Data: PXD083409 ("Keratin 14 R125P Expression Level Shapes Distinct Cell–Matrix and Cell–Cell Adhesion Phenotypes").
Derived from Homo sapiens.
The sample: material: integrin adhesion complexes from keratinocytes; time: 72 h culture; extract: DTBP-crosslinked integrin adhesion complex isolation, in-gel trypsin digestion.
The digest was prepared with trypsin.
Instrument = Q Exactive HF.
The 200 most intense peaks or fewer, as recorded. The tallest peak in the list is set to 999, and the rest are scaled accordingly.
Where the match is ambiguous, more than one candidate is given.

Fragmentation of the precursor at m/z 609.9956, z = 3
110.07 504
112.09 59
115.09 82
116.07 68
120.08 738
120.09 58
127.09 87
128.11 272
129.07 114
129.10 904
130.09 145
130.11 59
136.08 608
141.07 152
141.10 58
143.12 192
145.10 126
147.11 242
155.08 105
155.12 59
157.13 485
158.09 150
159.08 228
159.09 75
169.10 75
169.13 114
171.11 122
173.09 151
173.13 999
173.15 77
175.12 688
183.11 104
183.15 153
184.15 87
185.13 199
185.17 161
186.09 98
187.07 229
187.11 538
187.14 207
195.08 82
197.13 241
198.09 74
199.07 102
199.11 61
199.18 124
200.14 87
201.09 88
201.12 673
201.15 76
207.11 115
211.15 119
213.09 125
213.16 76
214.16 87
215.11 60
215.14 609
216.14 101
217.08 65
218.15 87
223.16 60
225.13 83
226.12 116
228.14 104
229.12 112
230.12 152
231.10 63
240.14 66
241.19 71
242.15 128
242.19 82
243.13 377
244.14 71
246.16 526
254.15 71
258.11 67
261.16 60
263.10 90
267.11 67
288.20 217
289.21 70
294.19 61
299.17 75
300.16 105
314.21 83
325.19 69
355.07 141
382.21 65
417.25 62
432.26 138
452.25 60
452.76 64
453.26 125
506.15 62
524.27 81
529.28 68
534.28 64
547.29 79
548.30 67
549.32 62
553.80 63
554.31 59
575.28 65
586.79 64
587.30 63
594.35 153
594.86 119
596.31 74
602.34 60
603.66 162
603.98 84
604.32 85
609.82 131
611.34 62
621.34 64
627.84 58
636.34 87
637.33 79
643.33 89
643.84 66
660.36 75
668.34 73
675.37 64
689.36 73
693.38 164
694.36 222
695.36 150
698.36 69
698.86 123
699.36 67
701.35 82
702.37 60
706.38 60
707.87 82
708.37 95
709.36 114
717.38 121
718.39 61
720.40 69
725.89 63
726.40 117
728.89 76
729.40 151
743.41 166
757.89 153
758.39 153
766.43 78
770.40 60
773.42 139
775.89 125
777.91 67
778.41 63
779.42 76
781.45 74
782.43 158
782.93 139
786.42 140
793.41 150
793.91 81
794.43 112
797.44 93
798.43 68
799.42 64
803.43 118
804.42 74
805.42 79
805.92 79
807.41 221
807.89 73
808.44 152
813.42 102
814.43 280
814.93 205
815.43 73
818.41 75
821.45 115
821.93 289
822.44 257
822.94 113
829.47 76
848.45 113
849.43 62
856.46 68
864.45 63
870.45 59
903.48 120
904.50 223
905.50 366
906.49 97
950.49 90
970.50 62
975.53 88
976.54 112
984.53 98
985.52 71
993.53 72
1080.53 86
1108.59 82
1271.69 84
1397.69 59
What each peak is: a2 173.13; y1 175.12; b2 201.12; H immonium 110.07; y13²⁺ 814.43; y6 807.41; y13²⁺ isotope 814.93; y6-CH4SO 743.41; y13-CH4SO²⁺ 782.43; y12²⁺ 757.89; y12²⁺ isotope 758.39; y1-NH3 158.09; y13-CH4SO²⁺ isotope 782.93; y3 432.26; b12²⁺ 698.86; y7-NH3 903.48; b2-H2O 183.11; y10²⁺ 643.33; precursor-H2O³⁺ isotope 604.32; precursor-H2O³⁺ 603.98; b3 314.21; y4 547.29; y13-H2O²⁺ 805.42; y13-H2O²⁺ isotope 805.92; y13²⁺ 2nd isotope 815.43; y11-H2O²⁺ 698.36; y8²⁺ 529.28; b12²⁺ isotope 699.36; y9²⁺ 586.79; y12-CH4SO²⁺ 725.89; y10-CH4SO²⁺ 611.34; R-NH3 immonium 112.09
Candidate sequences:
- SILTQIDHILM(ox)DKER (90%)
Mods: oxidation on M11; Calculated monoisotopic mass: 1826.9560 Da; Precursor mass error: +4.9 ppm; Matched intensity: 22%; Bonds covered: 9 of 14; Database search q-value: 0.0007; Protein: Protein AATF (AATF, Q9NY61); Residues: 391-405; Organism: Homo sapiens; Observed mass: 1826.965 Da; Residues the ladder does not order: S1-I2, T4-Q5, H8-I9, L10-M11, K13-E14